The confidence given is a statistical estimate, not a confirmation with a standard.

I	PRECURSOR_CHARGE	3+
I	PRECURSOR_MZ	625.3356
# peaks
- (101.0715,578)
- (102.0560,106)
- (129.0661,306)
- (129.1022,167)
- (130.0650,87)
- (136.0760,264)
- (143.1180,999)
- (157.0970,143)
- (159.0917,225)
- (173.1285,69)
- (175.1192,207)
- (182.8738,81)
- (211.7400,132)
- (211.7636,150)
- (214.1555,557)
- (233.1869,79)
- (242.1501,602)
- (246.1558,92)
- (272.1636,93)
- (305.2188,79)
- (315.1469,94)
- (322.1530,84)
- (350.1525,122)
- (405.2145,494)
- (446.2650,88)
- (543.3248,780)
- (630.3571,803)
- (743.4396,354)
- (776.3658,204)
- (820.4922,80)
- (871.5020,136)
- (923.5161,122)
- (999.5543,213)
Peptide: [+57.0215]-LAYWQGVGAQLSPTVAR
Posterior probability: 70%
Close rivals: something else (prob. 30%)
Neutral mass: 1872.985 Da
Labelled peaks: 175.1192: y1, 246.1558: y2, 446.2650: y4, 543.3248: y5, 272.1636: y5++, 630.3571: y6, 743.4396: y7, 871.5020: y8, 999.5543: y10, 242.1501: b2, 405.2145: b3, 776.3658: b6, 143.1180: a1, 214.1555: a2, 129.0661: GA internal, 129.1022: GV-CO internal, 157.0970: GV internal, 315.1469: WQ internal, 322.1530: YW-CO internal, 350.1525: YW internal, 101.0715: imm Q, 136.0760: imm Y, 159.0917: imm W

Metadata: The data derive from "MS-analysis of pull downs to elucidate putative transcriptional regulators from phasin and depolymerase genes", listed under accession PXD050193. The sample under study is from Cupriavidus necator H16. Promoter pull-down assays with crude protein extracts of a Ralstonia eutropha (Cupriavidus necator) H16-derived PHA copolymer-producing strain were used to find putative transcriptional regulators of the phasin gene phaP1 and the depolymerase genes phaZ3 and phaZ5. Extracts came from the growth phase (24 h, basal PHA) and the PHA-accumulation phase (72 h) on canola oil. Biotinylated promoter DNA on streptavidin magnetic beads pulled down proteins from French-press lysates. Eluates were separated by SDS-PAGE, then in-gel reduced, alkylated and trypsin-digested, and desalted on C18 StageTips. Analysis used a 50 cm C18 nanoLC column on a Q Exactive HF, DDA top10 HCD. Sample details: strain: Re2058/pCB113 (derived from H16); material: promoter pull-down eluate from crude protein extract; medium: mineral salts medium with canola oil and urea; treatment: promoter DNA pull-down. Enzyme used for proteolysis: trypsin. What were the spectra measured on? Q Exactive HF. Fragment peaks have been charge-reduced to 1+ wherever their charge could be determined.